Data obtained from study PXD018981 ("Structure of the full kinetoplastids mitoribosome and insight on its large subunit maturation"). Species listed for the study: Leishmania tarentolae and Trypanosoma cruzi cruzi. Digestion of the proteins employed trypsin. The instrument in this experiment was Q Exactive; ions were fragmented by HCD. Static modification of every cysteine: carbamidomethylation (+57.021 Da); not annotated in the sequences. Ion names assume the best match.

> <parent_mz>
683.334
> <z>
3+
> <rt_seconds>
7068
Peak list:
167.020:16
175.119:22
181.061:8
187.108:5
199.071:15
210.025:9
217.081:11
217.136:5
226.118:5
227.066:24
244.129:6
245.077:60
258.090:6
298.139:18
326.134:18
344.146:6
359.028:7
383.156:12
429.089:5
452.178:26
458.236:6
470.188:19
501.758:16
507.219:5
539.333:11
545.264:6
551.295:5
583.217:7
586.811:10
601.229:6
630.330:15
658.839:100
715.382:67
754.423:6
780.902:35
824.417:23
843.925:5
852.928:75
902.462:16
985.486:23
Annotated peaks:
- 175.119: y1
- 458.236: y4
- 545.264: y5
- 501.758: y9++
- 551.295: y10++
- 586.811: y11++
- 630.330: y12++
- 658.839: y13++
- 715.382: y14++
- 780.902: y15++
- 824.417: y16++
- 852.928: y17++
- 902.462: y18++
- 245.077: b2
- 344.146: b3
- 985.486: y9-NH3
- 843.925: y17-H2O++
- 227.066: b2-H2O
- 326.134: b3-H2O
- 383.156: b4-H2O
- 470.188: b5-H2O
- 601.229: b6-H2O
- 217.081: a2
- 226.118: int(VGS-H2O)
- 244.129: int(VGS)
Likeliest peptide: EDVGSMLGSAVPFGRSPGER
Certainty: almost certain
Formula: C86H138N26O30S; Theoretical neutral mass: 2046.9793 Da; Explained intensity: 80%; Cleavages seen: 13 of 19; Species: Leishmania tarentolae; Precursor neutral mass: 2046.980 Da; Order not shown by the fragments: E1-D2, P12-R15, P17-E19